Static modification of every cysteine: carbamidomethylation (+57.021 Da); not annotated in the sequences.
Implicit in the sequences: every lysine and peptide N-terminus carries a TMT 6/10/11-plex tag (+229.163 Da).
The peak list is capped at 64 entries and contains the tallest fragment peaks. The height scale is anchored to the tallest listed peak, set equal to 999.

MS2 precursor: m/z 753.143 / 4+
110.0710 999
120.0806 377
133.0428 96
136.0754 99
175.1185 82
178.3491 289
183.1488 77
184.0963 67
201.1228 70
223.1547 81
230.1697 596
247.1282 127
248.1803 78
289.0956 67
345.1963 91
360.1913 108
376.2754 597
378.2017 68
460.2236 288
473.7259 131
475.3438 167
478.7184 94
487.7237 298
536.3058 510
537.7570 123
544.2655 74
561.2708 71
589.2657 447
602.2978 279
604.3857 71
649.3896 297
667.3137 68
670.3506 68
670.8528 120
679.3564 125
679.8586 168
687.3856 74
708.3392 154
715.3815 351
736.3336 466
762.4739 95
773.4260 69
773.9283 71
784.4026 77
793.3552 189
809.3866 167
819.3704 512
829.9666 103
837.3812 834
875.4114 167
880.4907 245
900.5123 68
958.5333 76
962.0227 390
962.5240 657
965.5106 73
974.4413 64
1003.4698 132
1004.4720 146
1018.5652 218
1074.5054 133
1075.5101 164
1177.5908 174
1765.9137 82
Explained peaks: 376.28 y1 | 475.34 y2 | 604.39 y3 | 965.51 y6 | 1177.59 y8 | 773.43 y11^2 | 829.97 y12^2 | 880.49 y13^2 | 962.02 y14^2 | 1018.57 y15^2 | 345.20 b1 | 460.22 b2 | 589.27 b3 | 736.33 b4 | 837.38 b5 | 974.44 b6 | 487.72 b6^2 | 544.27 b7^2 | 819.37 b5-18 | 478.72 b6-18^2 | 667.31 b9-18^2 | 561.27 a3 | 708.34 a4 | 809.39 a5 | 360.19 internal LYT-18 | 378.20 internal LYT | 110.07 Imm-H | 120.08 Imm-F | 136.08 Imm-Y | 230.17 tag ion | 773.93 y11^2 M+1 | 962.52 y14^2 M+1
Peptide matches:
1) DDEFTHLYTLIVRPDN(-nh3)TYEVK	leaning

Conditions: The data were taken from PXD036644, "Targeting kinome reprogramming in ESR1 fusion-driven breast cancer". Organisms in this study: Homo sapiens and Mus musculus. Conditions of this sample: material: patient-derived xenograft tumor; clinical group: ER-positive breast cancer; fraction: 04. Proteins were digested with trypsin. The fragmentation method was HCD, and the measurements were made on LTQ Orbitrap.